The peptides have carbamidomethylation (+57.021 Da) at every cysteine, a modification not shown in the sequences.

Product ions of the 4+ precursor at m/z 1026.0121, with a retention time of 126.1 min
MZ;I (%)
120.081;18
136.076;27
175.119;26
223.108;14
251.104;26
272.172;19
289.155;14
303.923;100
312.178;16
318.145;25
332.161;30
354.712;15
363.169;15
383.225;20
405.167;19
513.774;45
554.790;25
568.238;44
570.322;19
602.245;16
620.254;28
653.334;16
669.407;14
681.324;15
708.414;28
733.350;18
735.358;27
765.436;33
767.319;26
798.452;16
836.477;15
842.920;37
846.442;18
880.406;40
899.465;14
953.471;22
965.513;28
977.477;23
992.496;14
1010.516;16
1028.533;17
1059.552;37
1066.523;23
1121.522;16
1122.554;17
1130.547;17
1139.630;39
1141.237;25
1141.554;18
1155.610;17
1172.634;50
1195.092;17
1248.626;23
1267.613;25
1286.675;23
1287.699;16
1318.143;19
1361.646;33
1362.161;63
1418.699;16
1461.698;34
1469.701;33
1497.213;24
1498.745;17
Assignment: YSVW(diox)IGGSILASLSTFQQM(ox)WISKPEYDEAGPSIVHR (prob. 0.90)
Elemental formula: C186H278N46O57S
Monoisotopic mass: 4099.9990 Da
Mass error: +5.0 ppm
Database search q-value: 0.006
Protein: Actin, gamma-enteric smooth muscle (Actg2, P63268)
Residues: 338-373
Order taken from the database: Y1-S2, V3-W4, G6-L10, S12-L13, F16-M19, S22-K23, P24-D27, P31-V34
Matched peaks:
568.238 → b(4)
842.920 → y(15)^2+
1461.698 → y(25)^2+
1361.646 → y(23)^2+
765.436 → y(7)
1469.701 → y(13)
332.161 → b(3)-H2O
708.414 → y(6)
965.513 → y(9)
136.076 → immonium Y
735.358 → y(13)^2+
175.119 → y(1)
251.104 → b(2)
318.145 → int. VW(diox)
1267.613 → y(21)^2+
1497.213 → y(26)^2+
977.477 → b(9)-H2O
1248.626 → b(12)-H2O
383.225 → y(7)^2+
1318.143 → y(22)^2+
120.081 → immonium F
653.334 → a(5)
312.178 → y(2)
1121.522 → y(19)-NH3^2+
681.324 → b(5)
836.477 → y(8)
354.712 → y(6)^2+
992.496 → y(17)^2+
223.108 → a(2)
899.465 → y(16)^2+

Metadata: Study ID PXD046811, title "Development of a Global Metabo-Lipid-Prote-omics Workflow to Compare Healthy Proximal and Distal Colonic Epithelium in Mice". The material is from Mus musculus. enzyme=trypsin. MS instrument: Q Exactive HF-X | fragmentation: HCD.